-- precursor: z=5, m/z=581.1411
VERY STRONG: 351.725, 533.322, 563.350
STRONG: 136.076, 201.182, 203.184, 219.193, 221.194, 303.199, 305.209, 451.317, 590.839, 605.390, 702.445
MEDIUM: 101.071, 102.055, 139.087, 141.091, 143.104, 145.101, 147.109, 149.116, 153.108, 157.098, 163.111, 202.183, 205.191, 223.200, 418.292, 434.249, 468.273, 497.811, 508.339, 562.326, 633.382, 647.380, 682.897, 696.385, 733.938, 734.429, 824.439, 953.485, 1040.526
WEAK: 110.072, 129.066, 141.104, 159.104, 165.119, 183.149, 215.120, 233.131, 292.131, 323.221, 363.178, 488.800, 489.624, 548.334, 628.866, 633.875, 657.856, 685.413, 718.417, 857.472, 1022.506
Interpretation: [iTRAQ8plex]-EAGK[iTRAQ8plex]EGLAAPLK[iTRAQ8plex]DEEK[iTRAQ8plex]
Estimated confidence: 99%
Monoisotopic mass: 2900.6894 Da
Precursor mass error: -7.0 ppm
Share of listed intensity explained: 23%
Measured neutral mass: 2900.669 Da
Order taken from the database: A2-K4, D13-E15
What each peak is: 102.055 is Imm-E, 305.209 is cleaved tag, 434.249 is b1, 451.317 is y1, 488.800 is b4-H2O 2+, 489.624 is y7 3+, 497.811 is b4 2+, 562.326 is b5 2+, 590.839 is b6 2+, 628.866 is y5 2+, 647.380 is b7 2+, 682.897 is b8 2+, 685.413 is y6 2+, 718.417 is b9 2+, 733.938 is y7 2+, 824.439 is y4
Likely co-fragmented peptide: [iTRAQ8plex]-LDYQESPPGK[iTRAQ8plex]/3 at m/z 581.32, with 508.339 is y2, 533.322 is b2, 605.390 is y3, 696.385 is b3, 702.445 is y4, 953.485 is b5

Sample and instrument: The sample analysed here came from Capra hircus. Sample details: strain: Anhui white goat; material: ovary; itraq mix: prepubertal and pubertal ovaries. The peptides come from proteins digested with trypsin. Spectra from Q Exactive HF.